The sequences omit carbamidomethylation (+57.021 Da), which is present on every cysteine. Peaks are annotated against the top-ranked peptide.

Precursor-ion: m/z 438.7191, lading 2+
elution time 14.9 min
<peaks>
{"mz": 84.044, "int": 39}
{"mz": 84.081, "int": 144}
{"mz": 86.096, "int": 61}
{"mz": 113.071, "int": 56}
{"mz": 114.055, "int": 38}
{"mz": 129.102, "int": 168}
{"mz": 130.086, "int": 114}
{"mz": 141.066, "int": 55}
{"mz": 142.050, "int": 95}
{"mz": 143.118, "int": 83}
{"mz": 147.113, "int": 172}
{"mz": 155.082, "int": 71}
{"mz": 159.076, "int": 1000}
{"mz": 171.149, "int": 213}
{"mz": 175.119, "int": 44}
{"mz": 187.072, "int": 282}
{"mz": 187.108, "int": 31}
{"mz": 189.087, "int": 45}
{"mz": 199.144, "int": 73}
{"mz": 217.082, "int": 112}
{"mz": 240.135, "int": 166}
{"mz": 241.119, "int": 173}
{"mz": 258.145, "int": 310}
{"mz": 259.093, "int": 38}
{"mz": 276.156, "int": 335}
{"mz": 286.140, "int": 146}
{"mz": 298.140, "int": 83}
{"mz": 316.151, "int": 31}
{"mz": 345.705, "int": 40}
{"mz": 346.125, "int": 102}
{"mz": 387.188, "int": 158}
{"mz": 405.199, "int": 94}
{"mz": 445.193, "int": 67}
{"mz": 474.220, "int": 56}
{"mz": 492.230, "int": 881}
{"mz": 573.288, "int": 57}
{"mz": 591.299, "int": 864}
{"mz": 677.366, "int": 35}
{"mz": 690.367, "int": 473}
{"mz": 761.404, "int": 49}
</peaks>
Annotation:
m/z 84.044: Imm-E-18
m/z 84.081: Imm-K-17
m/z 129.102: y1-18
m/z 130.086: y1-17
m/z 147.113: y1
m/z 159.076: a2
m/z 171.149: int. VV-28
m/z 187.072: b2
m/z 187.108: int. VS
m/z 189.087: int. SE-28
m/z 199.144: int. VV
m/z 217.082: int. SE
m/z 258.145: a3
m/z 259.093: int. EE
m/z 276.156: y2
m/z 286.140: b3
m/z 298.140: int. VSE-18
m/z 316.151: int. VSE
m/z 346.125: int. SEE
m/z 387.188: y3-18
m/z 405.199: y3
m/z 445.193: int. VSEE
m/z 474.220: y4-18
m/z 492.230: y4
m/z 573.288: y5-18
m/z 591.299: y5
m/z 690.367: y6
m/z 761.404: y7
Leading candidate: N(deam)AVVSEEK
Chance of being right: 99%
Runners-up: nothing close
PTMs: deamidation on N1
Precursor mass error: +0.0 ppm
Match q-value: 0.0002
Stretches of unproven order: none

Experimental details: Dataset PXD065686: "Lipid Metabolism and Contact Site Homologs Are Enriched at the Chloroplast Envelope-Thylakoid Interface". organism=Lathyrus oleraceus. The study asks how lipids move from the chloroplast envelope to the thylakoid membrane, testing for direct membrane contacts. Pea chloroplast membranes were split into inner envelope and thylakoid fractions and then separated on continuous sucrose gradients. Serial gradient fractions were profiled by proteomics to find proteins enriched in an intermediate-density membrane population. Experimental condition: material: chloroplast membrane fraction; extract: sucrose gradient membrane fraction, in-gel tryptic digest. Proteins were subjected to digestion with trypsin. The experiment used Orbitrap Eclipse as its mass spectrometer.